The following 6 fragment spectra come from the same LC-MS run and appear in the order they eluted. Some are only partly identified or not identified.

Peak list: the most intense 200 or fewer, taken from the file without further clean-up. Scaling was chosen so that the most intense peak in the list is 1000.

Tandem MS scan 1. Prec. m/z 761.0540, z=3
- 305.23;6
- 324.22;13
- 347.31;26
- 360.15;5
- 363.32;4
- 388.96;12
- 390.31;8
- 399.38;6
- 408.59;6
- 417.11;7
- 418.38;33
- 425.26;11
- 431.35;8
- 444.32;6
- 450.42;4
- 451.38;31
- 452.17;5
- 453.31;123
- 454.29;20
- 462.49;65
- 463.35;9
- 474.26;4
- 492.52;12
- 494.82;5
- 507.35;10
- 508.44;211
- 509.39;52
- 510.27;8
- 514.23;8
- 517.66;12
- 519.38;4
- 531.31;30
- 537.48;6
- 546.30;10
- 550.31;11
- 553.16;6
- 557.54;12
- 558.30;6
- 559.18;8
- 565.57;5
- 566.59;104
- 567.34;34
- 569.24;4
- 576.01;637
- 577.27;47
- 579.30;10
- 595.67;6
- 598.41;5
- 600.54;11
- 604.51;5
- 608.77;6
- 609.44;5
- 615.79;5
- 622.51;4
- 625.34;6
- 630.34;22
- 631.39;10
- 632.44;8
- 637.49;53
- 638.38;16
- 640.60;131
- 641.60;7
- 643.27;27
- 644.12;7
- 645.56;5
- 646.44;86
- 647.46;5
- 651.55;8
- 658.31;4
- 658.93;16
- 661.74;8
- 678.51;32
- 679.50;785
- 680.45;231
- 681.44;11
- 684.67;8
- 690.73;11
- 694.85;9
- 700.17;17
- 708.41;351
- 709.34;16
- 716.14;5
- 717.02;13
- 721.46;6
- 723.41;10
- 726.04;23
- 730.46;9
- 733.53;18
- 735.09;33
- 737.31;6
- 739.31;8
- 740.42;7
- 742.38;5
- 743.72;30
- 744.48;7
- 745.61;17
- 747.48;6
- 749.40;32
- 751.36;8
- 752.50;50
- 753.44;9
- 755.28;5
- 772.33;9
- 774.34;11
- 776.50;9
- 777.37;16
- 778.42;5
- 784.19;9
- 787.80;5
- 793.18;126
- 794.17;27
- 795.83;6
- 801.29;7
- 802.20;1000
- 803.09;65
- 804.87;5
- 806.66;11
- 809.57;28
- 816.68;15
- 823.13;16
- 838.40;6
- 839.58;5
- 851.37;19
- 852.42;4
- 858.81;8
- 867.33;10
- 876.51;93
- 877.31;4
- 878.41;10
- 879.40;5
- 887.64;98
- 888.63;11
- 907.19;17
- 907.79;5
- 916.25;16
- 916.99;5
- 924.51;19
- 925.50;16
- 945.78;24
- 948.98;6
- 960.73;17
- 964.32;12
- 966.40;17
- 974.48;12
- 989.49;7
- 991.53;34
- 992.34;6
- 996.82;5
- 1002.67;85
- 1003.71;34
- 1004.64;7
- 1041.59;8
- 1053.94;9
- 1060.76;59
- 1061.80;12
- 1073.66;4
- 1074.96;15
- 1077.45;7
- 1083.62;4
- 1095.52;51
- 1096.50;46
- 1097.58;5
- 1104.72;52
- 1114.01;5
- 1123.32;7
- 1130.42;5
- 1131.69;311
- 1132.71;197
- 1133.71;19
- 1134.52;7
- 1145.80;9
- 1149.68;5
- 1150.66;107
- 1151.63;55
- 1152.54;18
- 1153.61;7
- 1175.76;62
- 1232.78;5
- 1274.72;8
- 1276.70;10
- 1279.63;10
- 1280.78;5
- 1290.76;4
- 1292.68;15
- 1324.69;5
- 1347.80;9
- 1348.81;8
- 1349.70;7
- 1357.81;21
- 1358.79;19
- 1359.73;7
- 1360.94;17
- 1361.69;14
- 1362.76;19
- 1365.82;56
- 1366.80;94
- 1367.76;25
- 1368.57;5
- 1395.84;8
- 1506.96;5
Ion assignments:
451.38: y1
508.44: y2
566.59: b8²⁺
576.01: y8²⁺
637.49: y3
638.38: y3 M+1
640.60: y9²⁺
679.50: b4 or b10²⁺
752.50: y4
753.44: y4 M+1
793.18: y12-H2O²⁺
802.20: y12²⁺
809.57: y5
887.64: b14²⁺
1002.67: b7
1003.71: b7 M+1
1131.69: b8
1132.71: b8 M+1
1150.66: y8
1151.63: y8 M+1
1357.81: b10
1358.79: b10 M+1
ID: [+304.2071]-GFGLPPEEPEDGDEGK[+304.2071] (confidence 99%)
Formula: C88[13C]14H155N19[15N]4O35
Calculated mass: 2280.1407 Da
Intensity explained: 56%
Peptide ends: one end was not made by the enzyme

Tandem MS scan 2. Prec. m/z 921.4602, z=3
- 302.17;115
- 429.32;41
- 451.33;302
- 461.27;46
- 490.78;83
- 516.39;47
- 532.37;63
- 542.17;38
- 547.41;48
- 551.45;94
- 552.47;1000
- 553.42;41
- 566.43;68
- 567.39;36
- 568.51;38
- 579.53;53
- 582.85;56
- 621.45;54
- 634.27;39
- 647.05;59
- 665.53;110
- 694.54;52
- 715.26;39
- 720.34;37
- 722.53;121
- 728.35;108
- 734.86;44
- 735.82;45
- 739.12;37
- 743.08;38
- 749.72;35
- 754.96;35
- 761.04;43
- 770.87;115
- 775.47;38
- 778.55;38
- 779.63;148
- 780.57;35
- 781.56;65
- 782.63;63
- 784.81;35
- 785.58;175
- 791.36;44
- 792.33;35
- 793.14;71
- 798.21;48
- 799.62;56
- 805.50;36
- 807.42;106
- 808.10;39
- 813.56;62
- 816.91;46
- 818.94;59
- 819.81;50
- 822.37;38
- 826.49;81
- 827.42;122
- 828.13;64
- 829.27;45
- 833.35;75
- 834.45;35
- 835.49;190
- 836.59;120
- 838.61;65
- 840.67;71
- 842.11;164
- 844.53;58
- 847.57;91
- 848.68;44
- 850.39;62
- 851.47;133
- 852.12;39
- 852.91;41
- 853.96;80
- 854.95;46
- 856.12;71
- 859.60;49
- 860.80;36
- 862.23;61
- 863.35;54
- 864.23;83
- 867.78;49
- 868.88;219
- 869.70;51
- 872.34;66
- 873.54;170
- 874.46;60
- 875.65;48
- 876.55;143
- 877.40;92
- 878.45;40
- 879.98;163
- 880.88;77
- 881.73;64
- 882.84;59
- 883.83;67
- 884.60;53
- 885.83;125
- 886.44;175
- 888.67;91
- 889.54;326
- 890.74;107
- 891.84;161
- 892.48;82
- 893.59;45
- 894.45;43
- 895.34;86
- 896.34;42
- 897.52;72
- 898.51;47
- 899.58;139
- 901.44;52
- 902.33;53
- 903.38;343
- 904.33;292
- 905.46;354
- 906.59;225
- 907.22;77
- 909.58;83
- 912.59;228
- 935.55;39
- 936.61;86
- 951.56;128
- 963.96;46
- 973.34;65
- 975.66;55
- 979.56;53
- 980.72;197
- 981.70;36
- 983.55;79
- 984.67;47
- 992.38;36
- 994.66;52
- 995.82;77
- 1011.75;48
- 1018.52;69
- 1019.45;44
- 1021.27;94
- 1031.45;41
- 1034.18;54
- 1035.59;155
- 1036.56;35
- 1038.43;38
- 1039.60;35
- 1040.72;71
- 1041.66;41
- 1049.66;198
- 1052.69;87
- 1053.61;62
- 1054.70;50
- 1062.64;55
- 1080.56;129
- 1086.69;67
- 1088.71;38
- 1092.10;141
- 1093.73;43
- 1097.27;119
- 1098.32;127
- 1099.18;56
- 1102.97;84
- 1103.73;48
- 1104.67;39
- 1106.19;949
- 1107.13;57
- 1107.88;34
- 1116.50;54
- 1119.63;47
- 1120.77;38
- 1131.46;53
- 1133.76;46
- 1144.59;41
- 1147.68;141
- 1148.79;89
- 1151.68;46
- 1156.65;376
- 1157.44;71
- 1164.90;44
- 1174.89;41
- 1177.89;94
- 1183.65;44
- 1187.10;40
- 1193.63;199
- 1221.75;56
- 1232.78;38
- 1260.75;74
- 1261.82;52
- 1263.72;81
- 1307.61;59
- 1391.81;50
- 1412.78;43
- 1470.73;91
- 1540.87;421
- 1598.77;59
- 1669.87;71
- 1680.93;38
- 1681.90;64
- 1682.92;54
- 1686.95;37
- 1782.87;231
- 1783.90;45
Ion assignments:
451.33: y1
461.27: b4
532.37: b5
552.47: y2
553.42: y2 M+1
665.53: y3
722.53: y4
779.63: y5
780.57: y5 M+1
826.49: b15-H2O²⁺
835.49: b15²⁺
935.55: b9
980.72: y8
981.70: y8 M+1
1021.27: b20²⁺
1049.66: b21²⁺
1093.73: y9
1097.27: b22-H2O²⁺
1106.19: b22²⁺
1147.68: b23-H2O²⁺
1156.65: b23²⁺
1669.87: b15
1782.87: b16
1783.90: b16 M+1
ID: NFQAAC[+57.0215]SGVEINYQSIGSGGGITK[+304.2071] (confidence 99%)
Formula: C112[13C]7H189N31[15N]2O40S
Calculated mass: 2761.3666 Da
Intensity explained: 26%
From protein: Phosphate-binding protein (pstS, A0A5P2ATI4)

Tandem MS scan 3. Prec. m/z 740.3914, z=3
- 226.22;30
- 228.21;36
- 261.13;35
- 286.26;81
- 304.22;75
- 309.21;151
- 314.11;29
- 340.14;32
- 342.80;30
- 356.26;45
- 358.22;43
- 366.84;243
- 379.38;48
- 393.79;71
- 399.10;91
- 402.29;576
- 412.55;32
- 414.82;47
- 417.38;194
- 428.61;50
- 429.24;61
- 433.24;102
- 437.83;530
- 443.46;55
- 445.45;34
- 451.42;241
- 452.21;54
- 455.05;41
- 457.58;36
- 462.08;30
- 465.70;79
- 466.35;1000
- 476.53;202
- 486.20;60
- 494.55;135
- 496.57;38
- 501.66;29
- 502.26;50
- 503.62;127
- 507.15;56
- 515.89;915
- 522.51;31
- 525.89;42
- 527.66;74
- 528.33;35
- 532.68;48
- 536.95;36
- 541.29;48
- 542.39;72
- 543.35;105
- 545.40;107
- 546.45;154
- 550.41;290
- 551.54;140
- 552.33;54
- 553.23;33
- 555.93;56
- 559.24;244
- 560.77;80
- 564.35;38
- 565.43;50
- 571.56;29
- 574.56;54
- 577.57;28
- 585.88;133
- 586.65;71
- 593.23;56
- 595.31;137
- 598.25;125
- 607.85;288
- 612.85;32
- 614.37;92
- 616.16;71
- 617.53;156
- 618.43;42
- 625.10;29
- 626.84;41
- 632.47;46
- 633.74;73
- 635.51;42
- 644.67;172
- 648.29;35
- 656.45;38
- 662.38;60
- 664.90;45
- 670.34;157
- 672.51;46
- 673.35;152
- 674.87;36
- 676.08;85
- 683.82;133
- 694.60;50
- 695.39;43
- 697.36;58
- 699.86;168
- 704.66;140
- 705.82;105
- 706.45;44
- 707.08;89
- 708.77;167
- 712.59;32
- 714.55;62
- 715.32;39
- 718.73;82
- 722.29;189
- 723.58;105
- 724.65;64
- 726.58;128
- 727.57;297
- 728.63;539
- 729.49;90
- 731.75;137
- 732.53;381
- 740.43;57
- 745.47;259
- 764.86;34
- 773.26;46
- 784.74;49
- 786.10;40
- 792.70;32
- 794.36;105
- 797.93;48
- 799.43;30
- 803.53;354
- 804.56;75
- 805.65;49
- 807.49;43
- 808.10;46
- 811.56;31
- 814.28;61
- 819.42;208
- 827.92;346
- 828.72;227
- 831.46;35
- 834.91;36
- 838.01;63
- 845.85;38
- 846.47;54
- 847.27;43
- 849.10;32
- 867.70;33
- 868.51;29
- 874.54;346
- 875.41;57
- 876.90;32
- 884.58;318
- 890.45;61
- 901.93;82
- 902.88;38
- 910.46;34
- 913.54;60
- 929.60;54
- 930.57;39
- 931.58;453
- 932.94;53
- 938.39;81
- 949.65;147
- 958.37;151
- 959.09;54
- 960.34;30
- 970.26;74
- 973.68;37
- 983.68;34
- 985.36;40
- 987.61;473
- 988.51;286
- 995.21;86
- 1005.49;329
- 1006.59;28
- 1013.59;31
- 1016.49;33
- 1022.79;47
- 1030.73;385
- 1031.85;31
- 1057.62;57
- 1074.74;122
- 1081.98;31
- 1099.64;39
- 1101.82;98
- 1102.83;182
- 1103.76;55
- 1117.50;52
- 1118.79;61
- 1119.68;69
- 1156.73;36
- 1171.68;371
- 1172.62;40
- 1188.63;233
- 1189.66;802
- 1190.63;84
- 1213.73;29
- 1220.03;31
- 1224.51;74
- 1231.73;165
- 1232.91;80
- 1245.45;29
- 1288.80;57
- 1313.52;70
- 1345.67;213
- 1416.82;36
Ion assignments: nothing assigned
ID: none found

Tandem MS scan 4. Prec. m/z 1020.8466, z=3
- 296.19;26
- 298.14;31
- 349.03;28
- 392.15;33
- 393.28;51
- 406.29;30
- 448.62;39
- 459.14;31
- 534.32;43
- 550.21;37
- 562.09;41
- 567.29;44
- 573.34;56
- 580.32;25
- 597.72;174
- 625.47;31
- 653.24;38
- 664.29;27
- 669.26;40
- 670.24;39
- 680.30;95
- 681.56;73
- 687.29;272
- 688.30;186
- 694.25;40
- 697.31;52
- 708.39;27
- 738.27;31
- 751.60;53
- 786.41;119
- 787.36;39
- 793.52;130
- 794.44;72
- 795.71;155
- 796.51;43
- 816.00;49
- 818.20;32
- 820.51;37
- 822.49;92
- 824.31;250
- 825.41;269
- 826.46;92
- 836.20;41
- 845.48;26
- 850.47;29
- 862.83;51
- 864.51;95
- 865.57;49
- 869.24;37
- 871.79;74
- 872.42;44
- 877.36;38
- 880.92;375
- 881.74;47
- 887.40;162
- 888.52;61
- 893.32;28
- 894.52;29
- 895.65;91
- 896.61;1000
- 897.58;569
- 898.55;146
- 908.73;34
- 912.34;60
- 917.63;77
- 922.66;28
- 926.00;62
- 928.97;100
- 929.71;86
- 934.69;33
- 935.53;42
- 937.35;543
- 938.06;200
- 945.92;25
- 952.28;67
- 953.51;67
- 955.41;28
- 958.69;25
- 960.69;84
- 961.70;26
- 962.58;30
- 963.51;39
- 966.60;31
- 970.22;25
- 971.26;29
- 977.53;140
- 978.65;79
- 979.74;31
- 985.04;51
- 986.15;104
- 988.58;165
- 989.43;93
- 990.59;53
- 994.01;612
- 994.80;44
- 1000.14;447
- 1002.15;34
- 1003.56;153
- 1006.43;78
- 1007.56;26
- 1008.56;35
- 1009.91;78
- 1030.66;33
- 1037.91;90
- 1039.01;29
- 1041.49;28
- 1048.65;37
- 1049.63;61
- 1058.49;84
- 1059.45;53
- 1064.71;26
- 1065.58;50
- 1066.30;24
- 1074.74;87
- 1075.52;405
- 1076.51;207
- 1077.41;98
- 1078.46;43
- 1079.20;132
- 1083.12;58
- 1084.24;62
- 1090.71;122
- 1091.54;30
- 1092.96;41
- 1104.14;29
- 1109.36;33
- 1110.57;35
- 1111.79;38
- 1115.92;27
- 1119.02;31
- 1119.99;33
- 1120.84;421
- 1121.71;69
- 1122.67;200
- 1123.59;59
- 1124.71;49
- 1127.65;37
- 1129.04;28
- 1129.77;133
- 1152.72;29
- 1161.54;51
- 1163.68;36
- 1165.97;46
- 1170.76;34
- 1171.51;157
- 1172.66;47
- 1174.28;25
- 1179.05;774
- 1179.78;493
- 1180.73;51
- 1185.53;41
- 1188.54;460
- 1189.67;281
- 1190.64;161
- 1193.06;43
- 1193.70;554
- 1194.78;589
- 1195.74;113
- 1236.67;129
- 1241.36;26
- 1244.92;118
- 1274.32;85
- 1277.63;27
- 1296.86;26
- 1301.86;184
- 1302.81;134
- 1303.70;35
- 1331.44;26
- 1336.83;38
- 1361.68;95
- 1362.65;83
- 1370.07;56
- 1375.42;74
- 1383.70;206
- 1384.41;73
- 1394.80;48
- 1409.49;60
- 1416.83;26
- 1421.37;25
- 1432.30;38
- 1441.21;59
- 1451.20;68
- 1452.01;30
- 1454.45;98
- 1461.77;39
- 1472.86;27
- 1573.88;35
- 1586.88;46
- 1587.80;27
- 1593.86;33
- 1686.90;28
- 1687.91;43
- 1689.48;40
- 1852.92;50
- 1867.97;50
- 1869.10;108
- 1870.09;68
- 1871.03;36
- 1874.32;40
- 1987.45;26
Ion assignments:
887.40: y9
888.52: y9 M+1
937.35: b16²⁺
994.01: y20²⁺
1037.91: b18²⁺
1079.20: y22²⁺
1122.67: b20²⁺
1179.05: y24²⁺
1193.70: b22²⁺
1586.88: y16
1587.80: y16 M+1
1687.91: y17
ID: [+304.2071]-GEDPEAAVAEVTEAAEAEVAAAAVEAER as its M+1 isotope (confidence 35%) or [+304.2071]-LLEETSRGVEEVSRASGYGTPESM[+15.9949]R (confidence 5%) or something else (confidence 60%)

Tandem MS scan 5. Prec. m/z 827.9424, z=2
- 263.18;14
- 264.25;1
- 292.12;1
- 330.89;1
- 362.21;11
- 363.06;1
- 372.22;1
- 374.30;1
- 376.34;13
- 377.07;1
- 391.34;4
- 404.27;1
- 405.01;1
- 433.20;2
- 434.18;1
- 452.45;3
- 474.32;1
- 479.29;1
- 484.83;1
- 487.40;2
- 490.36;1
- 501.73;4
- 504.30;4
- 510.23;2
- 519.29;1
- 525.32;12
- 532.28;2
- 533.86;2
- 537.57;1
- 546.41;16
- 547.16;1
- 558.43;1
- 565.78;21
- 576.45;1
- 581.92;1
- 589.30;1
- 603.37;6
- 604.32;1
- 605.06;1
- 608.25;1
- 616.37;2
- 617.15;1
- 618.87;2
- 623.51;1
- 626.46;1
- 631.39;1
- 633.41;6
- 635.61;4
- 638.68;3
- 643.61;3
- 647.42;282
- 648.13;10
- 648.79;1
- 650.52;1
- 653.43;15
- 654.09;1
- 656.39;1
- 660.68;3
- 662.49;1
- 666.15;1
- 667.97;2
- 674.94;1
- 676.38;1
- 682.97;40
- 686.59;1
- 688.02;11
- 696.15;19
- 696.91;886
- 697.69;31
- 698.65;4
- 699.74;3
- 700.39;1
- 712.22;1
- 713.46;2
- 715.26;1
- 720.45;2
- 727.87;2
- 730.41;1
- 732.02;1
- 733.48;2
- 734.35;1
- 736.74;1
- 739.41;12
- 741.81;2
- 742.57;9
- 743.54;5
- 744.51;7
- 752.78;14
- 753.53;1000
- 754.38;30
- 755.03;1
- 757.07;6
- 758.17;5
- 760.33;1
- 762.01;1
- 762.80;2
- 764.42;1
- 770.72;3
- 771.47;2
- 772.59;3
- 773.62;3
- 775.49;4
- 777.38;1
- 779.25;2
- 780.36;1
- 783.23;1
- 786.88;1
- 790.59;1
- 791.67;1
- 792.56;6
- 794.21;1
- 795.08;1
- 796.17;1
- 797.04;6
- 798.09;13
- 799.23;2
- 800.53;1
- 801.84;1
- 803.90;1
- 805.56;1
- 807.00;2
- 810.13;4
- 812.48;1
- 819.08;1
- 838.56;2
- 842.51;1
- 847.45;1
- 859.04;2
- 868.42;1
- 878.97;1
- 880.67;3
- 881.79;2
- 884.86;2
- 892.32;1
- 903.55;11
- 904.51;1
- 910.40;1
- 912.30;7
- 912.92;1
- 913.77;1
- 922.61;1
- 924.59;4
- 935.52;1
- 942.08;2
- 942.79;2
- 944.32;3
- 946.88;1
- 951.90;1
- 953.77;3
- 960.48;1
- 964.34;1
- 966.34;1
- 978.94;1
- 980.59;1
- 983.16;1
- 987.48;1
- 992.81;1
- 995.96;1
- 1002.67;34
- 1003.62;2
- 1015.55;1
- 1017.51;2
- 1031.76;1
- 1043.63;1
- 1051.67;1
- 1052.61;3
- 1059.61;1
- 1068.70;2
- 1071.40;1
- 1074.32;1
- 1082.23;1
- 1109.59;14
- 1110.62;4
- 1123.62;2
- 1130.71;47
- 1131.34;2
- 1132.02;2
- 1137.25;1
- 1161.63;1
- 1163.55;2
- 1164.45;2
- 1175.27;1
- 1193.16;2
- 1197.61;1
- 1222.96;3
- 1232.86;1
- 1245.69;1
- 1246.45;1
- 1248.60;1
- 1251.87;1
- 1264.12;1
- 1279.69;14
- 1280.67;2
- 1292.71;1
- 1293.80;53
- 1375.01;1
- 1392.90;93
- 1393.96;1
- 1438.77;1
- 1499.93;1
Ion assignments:
647.42: b10²⁺
1002.67: b8
1003.62: b8 M+1
1130.71: b9
1293.80: b10
1392.90: b11
1393.96: b11 M+1
ID: [+304.2071]-AGIGGDQVQYVIM (confidence 90%)
Formula: C67[13C]7H120N16[15N]2O22S
Calculated mass: 1653.8721 Da
Intensity explained: 17%
Peptide ends: one end was not made by the enzyme

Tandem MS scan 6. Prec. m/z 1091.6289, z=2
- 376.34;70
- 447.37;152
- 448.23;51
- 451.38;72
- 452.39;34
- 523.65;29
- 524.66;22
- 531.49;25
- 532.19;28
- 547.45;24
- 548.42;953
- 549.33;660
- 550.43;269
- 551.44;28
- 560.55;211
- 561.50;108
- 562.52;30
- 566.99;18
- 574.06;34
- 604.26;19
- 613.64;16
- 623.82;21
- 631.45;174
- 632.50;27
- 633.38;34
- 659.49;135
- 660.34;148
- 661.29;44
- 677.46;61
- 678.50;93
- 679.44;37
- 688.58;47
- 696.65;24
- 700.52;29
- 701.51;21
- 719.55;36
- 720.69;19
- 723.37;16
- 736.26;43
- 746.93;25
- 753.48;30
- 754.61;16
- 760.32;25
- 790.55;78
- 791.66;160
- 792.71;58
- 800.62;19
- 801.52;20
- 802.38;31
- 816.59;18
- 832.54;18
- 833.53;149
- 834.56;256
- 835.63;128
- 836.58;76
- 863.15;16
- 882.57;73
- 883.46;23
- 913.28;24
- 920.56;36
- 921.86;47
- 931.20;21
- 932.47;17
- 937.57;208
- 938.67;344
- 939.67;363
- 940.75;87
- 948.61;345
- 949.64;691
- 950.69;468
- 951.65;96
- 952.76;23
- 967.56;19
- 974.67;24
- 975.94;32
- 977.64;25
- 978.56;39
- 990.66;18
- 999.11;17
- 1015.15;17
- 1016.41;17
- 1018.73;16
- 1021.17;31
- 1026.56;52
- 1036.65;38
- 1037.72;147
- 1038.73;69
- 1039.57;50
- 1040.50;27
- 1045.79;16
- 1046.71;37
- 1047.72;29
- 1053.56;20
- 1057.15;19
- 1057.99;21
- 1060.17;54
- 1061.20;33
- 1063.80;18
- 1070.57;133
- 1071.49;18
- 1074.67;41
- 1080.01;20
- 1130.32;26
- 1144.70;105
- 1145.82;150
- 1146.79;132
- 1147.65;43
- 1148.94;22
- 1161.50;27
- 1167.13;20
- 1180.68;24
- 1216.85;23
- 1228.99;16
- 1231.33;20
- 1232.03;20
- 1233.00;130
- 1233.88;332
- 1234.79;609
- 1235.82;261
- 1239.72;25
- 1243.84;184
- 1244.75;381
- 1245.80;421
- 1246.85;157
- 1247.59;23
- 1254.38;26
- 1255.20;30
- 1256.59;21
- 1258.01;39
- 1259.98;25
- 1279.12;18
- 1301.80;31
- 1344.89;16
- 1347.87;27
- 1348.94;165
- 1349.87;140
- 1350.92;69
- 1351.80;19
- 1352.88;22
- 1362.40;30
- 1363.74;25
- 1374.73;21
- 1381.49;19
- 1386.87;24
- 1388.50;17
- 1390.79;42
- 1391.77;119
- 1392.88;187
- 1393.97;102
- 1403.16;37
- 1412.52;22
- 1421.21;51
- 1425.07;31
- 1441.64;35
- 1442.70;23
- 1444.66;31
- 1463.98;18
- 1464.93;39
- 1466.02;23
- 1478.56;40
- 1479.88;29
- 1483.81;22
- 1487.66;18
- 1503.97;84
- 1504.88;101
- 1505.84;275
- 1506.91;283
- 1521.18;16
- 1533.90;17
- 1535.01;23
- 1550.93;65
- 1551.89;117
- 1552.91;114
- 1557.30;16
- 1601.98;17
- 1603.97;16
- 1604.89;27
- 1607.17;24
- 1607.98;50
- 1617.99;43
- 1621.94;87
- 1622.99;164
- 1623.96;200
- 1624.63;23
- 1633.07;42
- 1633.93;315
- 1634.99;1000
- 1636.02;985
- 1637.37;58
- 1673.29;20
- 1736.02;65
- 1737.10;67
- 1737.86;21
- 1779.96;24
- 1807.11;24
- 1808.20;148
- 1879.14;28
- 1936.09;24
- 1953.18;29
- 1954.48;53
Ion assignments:
376.34: b1
447.37: b2
448.23: b2 M+1
451.38: y1
531.49: y2-NH3
548.42: y2
560.55: b3
631.45: b4
632.50: b4 M+1
659.49: y3-H2O
660.34: y3-NH3
661.29: y3-NH3 M+1
677.46: y3
700.52: b5-H2O
790.55: y4
833.53: b6
937.57: y5
948.61: b7
1036.65: y6
1144.70: b9
1233.00: y8
1243.84: b10
1347.87: y9
1390.79: b11
1503.97: b12
1633.07: b13
ID: [+304.2071]-AAIASDDPVVFLEPK[+304.2071] as its M+2 isotope (confidence 99%)
Formula: C88[13C]14H164N18[15N]4O29
Calculated mass: 2179.2386 Da
Intensity explained: 19%
From protein: 3-methyl-2-oxobutanoate dehydrogenase (2-methylpropanoyl-transferring) (DEJ46_20110, A0A5P2AUB7)

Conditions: Sample from Streptomyces venezuelae. Mycelium from 5-day agar colonies lysed (SDS, French press, boiling), methanol/chloroform precipitated, trypsin digested, TMT16plex (12 channels) labelled, pooled, high-pH reversed-phase fractionated, analysed on Orbitrap Eclipse with RTS. Conditions of this sample: strain: NRRL B-65442; material: mycelium from agar colonies; time: 5 days; mixed channels: wild type and mtrA deletion, each on MYM agar and R2YE agar; genome: NZ_CP018074.1. Digested with trypsin. MS/MS on Orbitrap Eclipse, fragmentation by CID. MS2 resolution: low (0.5 m/z tolerance).